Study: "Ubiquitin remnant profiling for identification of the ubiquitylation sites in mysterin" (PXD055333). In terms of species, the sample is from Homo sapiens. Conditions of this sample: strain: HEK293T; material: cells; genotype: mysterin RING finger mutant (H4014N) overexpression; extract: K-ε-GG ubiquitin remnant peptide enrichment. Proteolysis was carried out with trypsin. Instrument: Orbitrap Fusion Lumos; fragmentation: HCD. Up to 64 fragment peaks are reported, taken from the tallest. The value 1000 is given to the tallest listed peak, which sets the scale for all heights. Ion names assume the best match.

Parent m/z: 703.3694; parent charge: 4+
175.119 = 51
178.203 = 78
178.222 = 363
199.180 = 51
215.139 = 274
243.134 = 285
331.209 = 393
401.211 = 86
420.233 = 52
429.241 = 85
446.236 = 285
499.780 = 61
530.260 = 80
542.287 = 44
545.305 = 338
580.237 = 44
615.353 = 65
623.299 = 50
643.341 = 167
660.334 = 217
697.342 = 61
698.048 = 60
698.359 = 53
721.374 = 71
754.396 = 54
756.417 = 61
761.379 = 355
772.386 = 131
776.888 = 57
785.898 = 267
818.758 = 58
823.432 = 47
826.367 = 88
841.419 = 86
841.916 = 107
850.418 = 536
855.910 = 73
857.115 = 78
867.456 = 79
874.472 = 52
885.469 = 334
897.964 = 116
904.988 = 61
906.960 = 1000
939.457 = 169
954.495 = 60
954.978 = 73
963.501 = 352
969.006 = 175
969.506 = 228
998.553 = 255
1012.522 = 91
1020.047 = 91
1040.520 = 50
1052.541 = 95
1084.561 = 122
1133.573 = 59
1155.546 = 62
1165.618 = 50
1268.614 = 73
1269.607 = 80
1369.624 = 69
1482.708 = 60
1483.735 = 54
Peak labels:
  215.139 a2+
  243.134 b2+
  643.341 y5+
  698.359 y12-H2O++
  754.396 y6-H2O+
  772.386 y6+
  776.888 y14-NH3++
  841.419 y15-NH3++
  841.916 y15-NH3++ 13C
  867.456 y7-H2O+
  885.469 y7+
  954.495 b17-H2O++
  954.978 b17-NH3++
  963.501 b17++
  1020.047 b18++
  1084.561 b19++
Peptide candidates:
  LEELEWKLAEVGAIQTDLEENPRK, probability 0.60
  other, probability 0.40
Measured neutral mass: 2809.448 Da